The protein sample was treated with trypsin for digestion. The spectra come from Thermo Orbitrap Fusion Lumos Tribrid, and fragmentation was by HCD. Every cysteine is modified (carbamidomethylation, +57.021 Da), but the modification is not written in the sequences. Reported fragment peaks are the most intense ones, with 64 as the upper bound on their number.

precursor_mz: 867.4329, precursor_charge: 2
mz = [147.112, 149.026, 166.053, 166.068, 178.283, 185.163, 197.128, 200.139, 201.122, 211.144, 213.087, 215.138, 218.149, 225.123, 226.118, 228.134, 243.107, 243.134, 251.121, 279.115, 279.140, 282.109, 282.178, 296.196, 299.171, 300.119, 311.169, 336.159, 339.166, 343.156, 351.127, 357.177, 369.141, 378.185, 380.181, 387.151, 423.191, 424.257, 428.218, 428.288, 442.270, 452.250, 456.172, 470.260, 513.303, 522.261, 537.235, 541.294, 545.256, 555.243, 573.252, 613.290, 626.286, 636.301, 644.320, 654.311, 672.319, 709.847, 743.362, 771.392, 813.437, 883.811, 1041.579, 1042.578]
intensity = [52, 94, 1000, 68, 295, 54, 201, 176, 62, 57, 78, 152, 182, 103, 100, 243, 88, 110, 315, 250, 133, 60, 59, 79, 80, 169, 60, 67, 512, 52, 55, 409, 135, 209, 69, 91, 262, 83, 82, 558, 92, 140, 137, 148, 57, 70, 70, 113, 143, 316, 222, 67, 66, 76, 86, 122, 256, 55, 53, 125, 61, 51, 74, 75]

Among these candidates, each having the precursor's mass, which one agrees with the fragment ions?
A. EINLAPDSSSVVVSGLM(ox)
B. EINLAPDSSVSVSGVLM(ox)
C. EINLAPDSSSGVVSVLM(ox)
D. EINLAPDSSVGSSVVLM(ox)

Select A (EINLAPDSSSVVVSGLM(ox)).

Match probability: 99%
Identified fragments:
y1	166.053
b3-18	339.166
b3	357.177
y4	423.191
int PDSSSV	573.252
int PDS	300.119
a2	215.138
b4	470.260
b4-18	452.250
y2	279.140
b5	541.294
b2	243.134
b2-18	225.123
a4	442.270
int PDSS	387.151
int NLA	299.171
y5	522.261
y3	336.159
int PDS-18	282.109
a5	513.303